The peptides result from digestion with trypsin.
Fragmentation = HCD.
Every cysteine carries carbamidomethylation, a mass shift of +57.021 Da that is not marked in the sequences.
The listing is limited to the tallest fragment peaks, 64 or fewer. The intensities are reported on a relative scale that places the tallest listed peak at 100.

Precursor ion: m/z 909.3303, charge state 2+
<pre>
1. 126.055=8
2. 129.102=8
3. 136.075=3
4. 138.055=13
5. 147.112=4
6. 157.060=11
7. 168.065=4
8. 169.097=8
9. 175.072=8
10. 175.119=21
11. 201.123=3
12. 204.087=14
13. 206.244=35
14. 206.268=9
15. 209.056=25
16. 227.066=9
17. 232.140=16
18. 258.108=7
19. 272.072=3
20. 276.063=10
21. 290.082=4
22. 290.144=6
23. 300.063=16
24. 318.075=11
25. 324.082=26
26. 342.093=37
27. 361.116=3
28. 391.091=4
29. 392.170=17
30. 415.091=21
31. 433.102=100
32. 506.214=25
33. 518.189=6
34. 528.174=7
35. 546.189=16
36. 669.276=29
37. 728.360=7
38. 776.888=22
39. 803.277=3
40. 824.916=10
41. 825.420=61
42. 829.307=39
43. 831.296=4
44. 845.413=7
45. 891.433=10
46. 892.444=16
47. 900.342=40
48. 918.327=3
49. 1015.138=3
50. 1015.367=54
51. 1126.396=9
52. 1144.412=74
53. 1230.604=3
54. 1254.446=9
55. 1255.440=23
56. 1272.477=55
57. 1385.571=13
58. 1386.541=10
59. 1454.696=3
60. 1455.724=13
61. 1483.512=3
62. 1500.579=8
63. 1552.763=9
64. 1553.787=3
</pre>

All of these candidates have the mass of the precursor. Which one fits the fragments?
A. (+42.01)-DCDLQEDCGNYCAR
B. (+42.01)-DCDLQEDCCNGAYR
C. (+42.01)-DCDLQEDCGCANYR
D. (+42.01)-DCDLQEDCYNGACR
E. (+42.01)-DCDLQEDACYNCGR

Option E: (+42.01)-DCDLQEDACYNCGR. Counting the matched b and y ions gives 12 for A, 12 for B, 12 for C, 13 for D and 17 for E.

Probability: 99%
Annotation: b3 (433.10); y9 (1144.41); y10 (1272.48); y8 (1015.37); y7 (900.34); y6 (829.31); y5 (669.28); y4 (506.21); y10-NH3 (1255.44); b3-H2O (415.09); y1 (175.12); y3 (392.17); y2 (232.14); b4 (546.19); b2-H2O (300.06); y11 (1385.57); b2 (318.08); CD internal (276.06); y10-H2O (1254.45); y9-H2O (1126.40); y12 (1500.58); b4-H2O (528.17); QE internal (258.11); a4 (518.19); a2 (290.08); b6 (803.28); Imm-Y (136.08); b7 (918.33)